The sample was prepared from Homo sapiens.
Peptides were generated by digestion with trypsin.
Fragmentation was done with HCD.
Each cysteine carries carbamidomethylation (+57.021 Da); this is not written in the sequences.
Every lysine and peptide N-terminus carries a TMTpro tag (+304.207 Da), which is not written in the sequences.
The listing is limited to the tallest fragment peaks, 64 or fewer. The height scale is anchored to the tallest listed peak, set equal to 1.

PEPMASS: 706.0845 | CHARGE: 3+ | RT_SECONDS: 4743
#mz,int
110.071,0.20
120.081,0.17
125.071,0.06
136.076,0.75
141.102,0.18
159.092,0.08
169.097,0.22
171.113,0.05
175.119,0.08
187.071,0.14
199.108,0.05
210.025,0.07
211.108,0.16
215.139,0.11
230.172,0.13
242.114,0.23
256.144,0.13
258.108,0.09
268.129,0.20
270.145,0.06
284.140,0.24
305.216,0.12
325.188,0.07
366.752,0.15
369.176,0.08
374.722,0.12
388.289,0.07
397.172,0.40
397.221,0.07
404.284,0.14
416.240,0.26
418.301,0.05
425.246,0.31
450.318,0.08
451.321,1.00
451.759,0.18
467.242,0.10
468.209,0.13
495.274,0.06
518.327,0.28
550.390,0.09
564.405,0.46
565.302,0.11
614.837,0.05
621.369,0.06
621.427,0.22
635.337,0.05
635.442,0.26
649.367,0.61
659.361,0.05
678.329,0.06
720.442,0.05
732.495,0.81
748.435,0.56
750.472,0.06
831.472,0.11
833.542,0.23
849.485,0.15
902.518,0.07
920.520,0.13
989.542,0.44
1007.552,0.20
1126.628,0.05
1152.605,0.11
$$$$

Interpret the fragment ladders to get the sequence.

Precursor record: m/z 706.0845 | charge 3+ | neutral mass 2115.232 Da.

y series, read from the C-terminus, beginning at water plus a proton (19.018):
y1 451.321: +432.303 = K(+304.21)
y2 564.405: +113.084 = L/I
y3 635.442: +71.037 = A
y4 732.495: +97.053 = P
y5 833.542: +101.047 = T
Interval from the last y ion to the full peptide (MH+): 1282.70 = an unread stretch

From the N-terminus, the b series, with one proton (1.007) as its origin:
b1 404.284: +403.277 = V with the terminal +304.21
b2 518.327: +114.043 = N
b3 649.367: +131.040 = M
b4 748.435: +99.068 = V
b5 849.485: +101.050 = T
b6 920.520: +71.035 = A
b7 1007.552: +87.032 = S

The complement of y 833.542 lies 276.15 from b 1007.552: a gap (could be L/I + Y, in either order)

Combined: VNMVTAS(276.15 Da)TPALK. These steps give only the mass of each gap. L is written for L/I.

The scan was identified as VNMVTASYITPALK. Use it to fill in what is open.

YI weighs 276.147, for the gap of 276.15.
The peptide's calculated mass is 2115.226 Da.

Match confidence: firm, 99%
Fragment assignments: Y immonium 136.076; internal PA-CO 141.102; internal PA 169.097; internal TP-CO 171.113; internal TP 199.108; internal IT 215.139; internal TPA 270.145; cleaved tag 305.216; y4 2+ 366.752; b1 404.284; y1 451.321; b2 518.327; y2 564.405; a3 621.369; y3 635.442; b3 649.367; a4 720.442; y4 732.495; b4 748.435; b5-H2O 831.472; y5 833.542; b5 849.485; b6-H2O 902.518; b6 920.520; b7-H2O 989.542; b7 1007.552; b8-H2O 1152.605